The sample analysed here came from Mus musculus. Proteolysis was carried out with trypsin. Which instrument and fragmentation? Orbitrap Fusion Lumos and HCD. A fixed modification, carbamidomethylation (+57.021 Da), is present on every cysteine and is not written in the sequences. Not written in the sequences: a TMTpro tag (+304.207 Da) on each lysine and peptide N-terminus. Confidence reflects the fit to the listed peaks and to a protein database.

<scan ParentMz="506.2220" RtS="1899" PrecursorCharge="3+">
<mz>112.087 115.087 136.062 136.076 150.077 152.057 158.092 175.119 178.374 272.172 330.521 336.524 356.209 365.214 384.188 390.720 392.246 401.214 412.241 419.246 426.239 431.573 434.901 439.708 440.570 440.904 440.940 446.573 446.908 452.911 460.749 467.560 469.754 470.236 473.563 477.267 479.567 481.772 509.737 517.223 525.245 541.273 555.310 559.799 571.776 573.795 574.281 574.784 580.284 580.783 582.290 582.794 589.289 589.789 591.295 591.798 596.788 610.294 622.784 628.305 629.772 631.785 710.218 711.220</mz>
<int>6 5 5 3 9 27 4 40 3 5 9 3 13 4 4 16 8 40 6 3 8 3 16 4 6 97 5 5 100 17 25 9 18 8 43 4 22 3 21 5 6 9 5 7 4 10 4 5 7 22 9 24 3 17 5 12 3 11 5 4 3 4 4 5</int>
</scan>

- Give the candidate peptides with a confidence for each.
  SYRS[Phospho]AS[Phospho]PER
Match confidence: firm, 98%

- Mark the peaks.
  - 175.12: y1
- 401.21: y3
- 392.25: b1
- 555.31: b2
- 356.21: b3^2+
- 439.71: b4^2+
- 158.09: y1-17
- 384.19: y3-17
- 470.24: y4-98
- 541.27: y5-98
- 390.72: b4-98^2+
- 426.24: b5-98^2+
- 509.74: b6-98^2+
- 622.78: b8-98^2+
- 473.56: precursor-98^3+
- 112.09: imm(R-17)
- 136.08: imm(Y)

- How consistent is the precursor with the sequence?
  m/z (calc) = 506.2221; error = -0.2 ppm.

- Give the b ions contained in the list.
  b1, b2, b3 and b4.